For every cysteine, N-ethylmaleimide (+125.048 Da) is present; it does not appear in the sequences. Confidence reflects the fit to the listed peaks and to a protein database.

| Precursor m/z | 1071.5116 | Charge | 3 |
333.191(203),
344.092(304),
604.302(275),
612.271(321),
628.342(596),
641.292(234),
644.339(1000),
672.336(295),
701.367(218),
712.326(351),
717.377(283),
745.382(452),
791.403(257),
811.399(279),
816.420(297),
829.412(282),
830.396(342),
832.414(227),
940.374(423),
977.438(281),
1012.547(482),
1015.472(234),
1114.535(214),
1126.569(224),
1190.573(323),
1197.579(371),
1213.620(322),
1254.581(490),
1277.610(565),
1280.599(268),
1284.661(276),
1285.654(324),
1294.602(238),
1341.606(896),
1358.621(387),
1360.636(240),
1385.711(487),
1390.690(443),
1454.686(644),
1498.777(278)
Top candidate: CDIDIRKDLYANNVLSGGTTM[+15.9949]YPGIADR [probable, 90%]
Molecular formula: C137H218N38O47S2
Monoisotopic mass: 3211.5278 Da
Observed mass: 3211.513 Da
Marked peaks:
344.092,b2+
628.342,y6+
791.403,y7+
830.396,b13++
1190.573,y12-CH4SO+
1197.579,b9+
1254.581,y12+
1277.610,y13-CH4SO+
1341.606,y13+
1360.636,b10+
1390.690,y14-CH4SO+
1454.686,y14+
Likely also present: VVDSLQLTASNPVATPVDWK (2+), giving y2+ 333.191, y5+ 644.339, y6+ 745.382, y7+ 816.420, y9+ 1012.547, y11+ 1213.620, y12+ 1284.661, y13+ 1385.711

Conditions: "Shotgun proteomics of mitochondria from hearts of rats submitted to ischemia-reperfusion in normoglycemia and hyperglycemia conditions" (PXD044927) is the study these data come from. The sample originates from Rattus norvegicus. Sample conditions: material: cardiac mitochondria; treatment: ex vivo ischemia-reperfusion; medium: hyperglycemic Krebs-Henseleit buffer. Peptides were produced with trypsin as the protease. Instrument | Q Exactive HF.